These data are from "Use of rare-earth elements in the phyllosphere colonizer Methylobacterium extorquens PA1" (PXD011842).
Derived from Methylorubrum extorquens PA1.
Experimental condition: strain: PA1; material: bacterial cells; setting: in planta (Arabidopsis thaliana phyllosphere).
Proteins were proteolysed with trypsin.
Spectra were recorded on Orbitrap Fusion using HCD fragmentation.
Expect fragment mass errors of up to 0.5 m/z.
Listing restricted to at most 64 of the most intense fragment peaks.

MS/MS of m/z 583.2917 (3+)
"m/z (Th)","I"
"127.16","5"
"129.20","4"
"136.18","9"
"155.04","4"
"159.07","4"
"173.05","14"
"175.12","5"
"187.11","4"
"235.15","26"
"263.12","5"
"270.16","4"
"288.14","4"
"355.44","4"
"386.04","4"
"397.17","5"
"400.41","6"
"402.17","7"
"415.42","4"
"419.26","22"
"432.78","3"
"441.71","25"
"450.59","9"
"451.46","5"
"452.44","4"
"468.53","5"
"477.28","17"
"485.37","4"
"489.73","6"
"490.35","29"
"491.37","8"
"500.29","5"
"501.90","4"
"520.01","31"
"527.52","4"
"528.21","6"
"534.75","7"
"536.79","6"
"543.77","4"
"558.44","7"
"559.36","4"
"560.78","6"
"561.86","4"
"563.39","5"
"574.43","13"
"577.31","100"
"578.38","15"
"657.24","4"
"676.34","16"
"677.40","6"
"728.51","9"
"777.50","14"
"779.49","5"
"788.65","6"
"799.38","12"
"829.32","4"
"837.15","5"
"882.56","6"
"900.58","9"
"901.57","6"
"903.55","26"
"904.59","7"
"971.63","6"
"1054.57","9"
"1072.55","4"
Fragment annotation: y(1) +R = 175.12, y(3) +PF = 419.26, y(4) +A = 490.35, y(5) +S = 577.31, y(6) +V = 676.34, y(7) +T = 777.50, y(16)²⁺ = 788.65, b(2) +GD = 173.05, b(3) +P = 270.16, b(8) = 728.51, b(9) +T = 829.32, b(9)²⁺ = 415.42, b(10) +A = 900.58, b(10)²⁺ = 450.59, b(11) +A = 971.63, b(12) +T = 1072.55, b(12)²⁺ = 536.79, y(16)-H2O³⁺ = 520.01, b(2)-H2O = 155.04, b(10)-H2O²⁺ = 441.71, b(11)-H2O²⁺ = 477.28, b(12)-H2O = 1054.57, y(4) 13C = 491.37, y(5) 13C = 578.38, y(6) 13C = 677.40
What it could be:
1. GDPGSKGETAATVSAPFR (0.99)
Matched intensity: 60% | Bond coverage: 11 of 17 | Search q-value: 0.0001 | Protein's organism: Methylorubrum extorquens | Order not shown by the fragments: G1-D2, G4-E8, P16-F17